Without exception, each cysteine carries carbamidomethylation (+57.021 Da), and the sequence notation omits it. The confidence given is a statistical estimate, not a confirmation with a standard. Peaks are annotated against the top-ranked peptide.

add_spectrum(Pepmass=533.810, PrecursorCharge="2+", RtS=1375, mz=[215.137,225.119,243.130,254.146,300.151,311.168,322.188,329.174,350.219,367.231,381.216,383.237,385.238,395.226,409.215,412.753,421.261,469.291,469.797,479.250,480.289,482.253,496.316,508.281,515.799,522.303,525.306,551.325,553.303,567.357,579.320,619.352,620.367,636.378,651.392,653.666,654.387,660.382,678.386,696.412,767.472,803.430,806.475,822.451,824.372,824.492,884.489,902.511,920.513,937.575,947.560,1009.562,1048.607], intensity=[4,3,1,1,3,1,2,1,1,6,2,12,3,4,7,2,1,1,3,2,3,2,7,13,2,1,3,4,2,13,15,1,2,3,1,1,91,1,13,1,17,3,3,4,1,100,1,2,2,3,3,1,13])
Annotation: 215.14 (a2); 225.12 (b2-H2O); 243.13 (b2); 300.15 (b3); 383.24 (y3); 385.24 (internal ISAL); 395.23 (b4-H2O); 409.22 (internal SALH); 412.75 (y8^2); 469.29 (y9^2); 482.25 (b5-H2O); 496.32 (y4); 567.36 (y5); 636.38 (y6-H2O); 654.39 (y6); 767.47 (y7); 803.43 (b8-H2O); 806.48 (y8-H2O); 824.49 (y8); 920.51 (b9); 937.58 (y9)
ID: ELGISALHVK
Est. probability: 99%
Competing matches: none found
Molecular formula: C48H83N13O14; Backbone bonds with an ion: 8 of 9; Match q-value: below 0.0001; Source protein: 40S ribosomal protein S14 (PDIGIT_LOCUS13652, A0A9W4XW87); Position in protein: 87-96; Organism: Periconia digitata; Measured neutral mass: 1065.605 Da; Order taken from the database: H8-V9

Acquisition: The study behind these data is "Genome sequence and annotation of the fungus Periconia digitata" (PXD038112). Sample from Periconia digitata. Recorded for this sample: strain: Y3 (CNCM I-4278); material: mycelium. The protease here was trypsin. The data come from timsTOF Pro.